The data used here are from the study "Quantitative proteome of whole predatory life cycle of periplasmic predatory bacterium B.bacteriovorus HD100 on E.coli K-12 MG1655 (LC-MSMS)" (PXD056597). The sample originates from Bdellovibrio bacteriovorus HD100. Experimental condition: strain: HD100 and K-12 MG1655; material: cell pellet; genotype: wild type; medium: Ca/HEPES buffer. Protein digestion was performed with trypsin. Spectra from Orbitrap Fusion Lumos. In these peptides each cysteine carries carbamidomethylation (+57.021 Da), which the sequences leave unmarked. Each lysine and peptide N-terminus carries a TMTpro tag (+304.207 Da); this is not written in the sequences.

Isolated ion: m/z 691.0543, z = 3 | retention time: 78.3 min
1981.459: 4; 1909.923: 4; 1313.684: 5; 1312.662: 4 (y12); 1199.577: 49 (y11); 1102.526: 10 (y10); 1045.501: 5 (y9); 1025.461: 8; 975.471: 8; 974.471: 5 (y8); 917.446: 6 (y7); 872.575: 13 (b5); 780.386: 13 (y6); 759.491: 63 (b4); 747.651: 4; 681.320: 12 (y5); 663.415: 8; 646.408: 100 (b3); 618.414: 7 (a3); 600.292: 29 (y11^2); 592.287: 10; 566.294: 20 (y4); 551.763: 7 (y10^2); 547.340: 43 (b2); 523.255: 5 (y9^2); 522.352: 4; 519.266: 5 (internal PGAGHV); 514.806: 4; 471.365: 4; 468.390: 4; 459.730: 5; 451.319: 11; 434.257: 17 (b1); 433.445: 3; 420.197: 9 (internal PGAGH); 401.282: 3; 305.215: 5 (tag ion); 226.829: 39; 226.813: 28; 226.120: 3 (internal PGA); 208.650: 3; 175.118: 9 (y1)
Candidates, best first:
  ELVIIPGAGHVDLYDR [99%]
Modifications: only the fixed ones | Chemical formula: C88[13C]7H152N22[15N]2O27 | Calculated monoisotopic mass: 2070.1434 Da | Error: -1.1 ppm | Cleavages seen: 13 of 15 | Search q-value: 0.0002 | From protein: Alpha/beta hydrolase superfamily protein (Bd3689, Q6MH67) | Position in protein: 316-331 | Organism: Bdellovibrio bacteriovorus